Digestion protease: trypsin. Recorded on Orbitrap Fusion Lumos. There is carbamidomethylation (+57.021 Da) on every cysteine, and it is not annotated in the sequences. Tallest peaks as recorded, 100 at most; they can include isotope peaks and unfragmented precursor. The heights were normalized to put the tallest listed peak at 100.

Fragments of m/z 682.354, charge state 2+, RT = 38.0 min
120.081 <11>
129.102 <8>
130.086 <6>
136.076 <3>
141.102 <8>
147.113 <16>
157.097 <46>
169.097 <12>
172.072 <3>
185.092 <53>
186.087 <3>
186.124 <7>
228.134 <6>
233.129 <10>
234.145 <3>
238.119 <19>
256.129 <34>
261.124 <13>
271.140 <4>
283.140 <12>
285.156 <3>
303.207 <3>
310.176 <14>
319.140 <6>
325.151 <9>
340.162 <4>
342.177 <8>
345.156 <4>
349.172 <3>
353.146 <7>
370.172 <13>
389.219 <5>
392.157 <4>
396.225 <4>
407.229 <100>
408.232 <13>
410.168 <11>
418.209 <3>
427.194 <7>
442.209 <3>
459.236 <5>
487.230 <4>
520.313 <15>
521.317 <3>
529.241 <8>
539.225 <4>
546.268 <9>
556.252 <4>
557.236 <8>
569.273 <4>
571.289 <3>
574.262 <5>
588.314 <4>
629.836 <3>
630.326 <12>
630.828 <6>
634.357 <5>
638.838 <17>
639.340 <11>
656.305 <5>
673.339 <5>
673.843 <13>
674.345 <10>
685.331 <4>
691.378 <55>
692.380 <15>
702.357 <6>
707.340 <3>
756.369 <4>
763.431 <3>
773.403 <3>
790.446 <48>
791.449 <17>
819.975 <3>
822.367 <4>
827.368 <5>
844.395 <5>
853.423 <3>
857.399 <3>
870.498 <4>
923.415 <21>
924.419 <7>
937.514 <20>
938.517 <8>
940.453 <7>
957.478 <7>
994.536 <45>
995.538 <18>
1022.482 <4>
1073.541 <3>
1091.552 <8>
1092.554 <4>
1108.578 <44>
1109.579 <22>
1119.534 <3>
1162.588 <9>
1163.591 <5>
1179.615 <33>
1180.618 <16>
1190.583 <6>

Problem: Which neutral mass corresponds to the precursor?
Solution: Mass (neutral) 1362.693 Da, computed as (m/z − 1.00728) × 2.

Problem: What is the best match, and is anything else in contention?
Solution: SPANGFVGNLPYK (almost certain, 99%)

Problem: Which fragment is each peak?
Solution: 407.229: y3 | 691.378: y6 | 185.092: b2 | 790.446: y7 | 157.097: a2 | 994.536: y9 | 1108.578: y10 | 256.129: b3 | 1179.615: y11 | 1109.579: y10 13C | 937.514: y8 | 238.119: b3-H2O | 995.538: y9 13C | 638.838: y12^2 | 791.449: y7 13C | 1180.618: y11 13C | 147.113: y1 | 520.313: y4 | 692.380: y6 13C | 310.176: y2 | 408.232: y3 13C | 370.172: b4 | 261.124: int PY | 673.843: parent-NH3^2 | 283.140: int PAN | 630.326: y12-NH3^2 | 169.097: int PA | 410.168: b5-NH3 | 639.340: y12^2 13C | 120.081: imm(F) | 233.129: int PY-CO | 674.345: parent-NH3^2 13C | 546.268: a6 | 1162.588: y11-NH3 | 557.236: b6-NH3 | 938.517: y8 13C | 141.102: int PA-CO | 129.102: y1-H2O | 1091.552: y10-NH3 | 957.478: b10 | 940.453: b10-NH3 | 427.194: b5 | 353.146: b4-NH3 | 630.828: y12-NH3^2 13C | 228.134: a3 | 319.140: int NGF | 130.086: y1-NH3 | 574.262: b6 | 827.368: b9-NH3 | 389.219: y3-H2O | 656.305: b7-NH3 | 634.357: y5 | 1163.591: y11-NH3 13C | 844.395: b9 | 340.162: int PANG | 271.140: int VGN | 556.252: b6-H2O | 1092.554: y10-NH3 13C | 487.230: int PANGF | 136.076: imm(Y) | 418.209: int NGFV | 285.156: int GNL | 172.072: int NG | 521.317: y4 13C | 186.087: int AN
Probably mixed in: GGLNVTDMNLDSK, 2+, precursor 682.33. Ions: 234.145: y2 | 342.177: b4 | 349.172: y3 | 707.340: y6 | 822.367: y7 | 923.415: y8 | 1022.482: y9